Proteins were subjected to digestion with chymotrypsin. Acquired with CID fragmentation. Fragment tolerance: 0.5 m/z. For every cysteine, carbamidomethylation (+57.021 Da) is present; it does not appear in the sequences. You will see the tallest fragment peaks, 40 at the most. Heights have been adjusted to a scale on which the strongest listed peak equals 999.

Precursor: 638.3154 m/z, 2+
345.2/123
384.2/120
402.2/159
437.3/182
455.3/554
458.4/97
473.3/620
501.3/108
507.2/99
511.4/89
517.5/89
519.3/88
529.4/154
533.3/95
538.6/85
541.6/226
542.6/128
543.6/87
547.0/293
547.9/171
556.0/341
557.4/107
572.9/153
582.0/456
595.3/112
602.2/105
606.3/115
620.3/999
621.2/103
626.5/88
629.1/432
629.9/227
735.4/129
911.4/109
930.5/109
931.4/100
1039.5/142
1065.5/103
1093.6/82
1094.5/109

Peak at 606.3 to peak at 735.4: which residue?
The two peaks differ by 129.1; this matches glutamate (E), residue mass 129.0.

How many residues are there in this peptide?
Number of residues: 12.

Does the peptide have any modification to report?
Nope.

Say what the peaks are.
533.3: y10++, 556.0: b11++, 582.0: y11++, 606.3: y6, 629.1: prec-H2O++, 735.4: y7, 911.4: b9, 1039.5: b10, 1065.5: y10, 1093.6: b11-NH3

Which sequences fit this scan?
{"LPSQDEGPSKAF": 0.99}

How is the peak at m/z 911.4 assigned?
m/z 911.4 corresponds to b9, i.e. the first 9 residues (LPSQDEGPS), charge 1+.